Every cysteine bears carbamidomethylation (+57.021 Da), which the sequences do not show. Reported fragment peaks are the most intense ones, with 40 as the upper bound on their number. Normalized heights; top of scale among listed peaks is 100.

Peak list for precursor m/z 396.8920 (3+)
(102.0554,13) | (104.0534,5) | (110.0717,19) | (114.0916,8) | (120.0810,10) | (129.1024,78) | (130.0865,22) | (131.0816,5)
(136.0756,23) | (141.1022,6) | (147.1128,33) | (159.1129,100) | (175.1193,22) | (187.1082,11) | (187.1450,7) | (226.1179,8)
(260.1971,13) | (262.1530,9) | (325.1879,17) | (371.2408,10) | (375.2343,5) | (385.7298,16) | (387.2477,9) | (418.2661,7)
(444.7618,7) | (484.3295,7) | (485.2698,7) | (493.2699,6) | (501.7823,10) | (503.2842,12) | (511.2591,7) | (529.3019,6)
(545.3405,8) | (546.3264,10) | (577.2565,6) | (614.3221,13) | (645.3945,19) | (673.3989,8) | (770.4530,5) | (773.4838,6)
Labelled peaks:
147.11  y1
260.20  y2
418.27  y4
546.33  y5
645.39  y6
773.48  y7
387.25  y7^2
444.76  y8^2
501.78  y9^2
187.11  b2
129.10  y1-H2O
130.09  y1-NH3
529.30  y5-NH3
493.27  y9-NH3^2
159.11  a2
Peptide matches:
- SVNDKVQSAIK [99%]
Modifications: none
Calculated monoisotopic mass: 1187.6510 Da
Error: +2.7 ppm
Share of listed intensity explained: 57%
Backbone bonds with an ion: 8 of 10
Protein match: Uncharacterized protein (DPMN_088340, A0A9D4QX75)
Protein positions: 621-631
Precursor neutral mass: 1187.654 Da
Residues the ladder does not order: S1-V2, S8-A9

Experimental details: The sample comes from Dreissena rostriformis bugensis. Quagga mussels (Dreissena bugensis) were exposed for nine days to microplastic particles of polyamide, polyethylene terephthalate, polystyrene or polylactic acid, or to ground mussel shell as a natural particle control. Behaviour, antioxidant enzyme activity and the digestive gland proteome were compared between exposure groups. The sample: material: digestive gland. The protein sample was treated with trypsin for digestion. The experiment used Q Exactive HF-X as its mass spectrometer.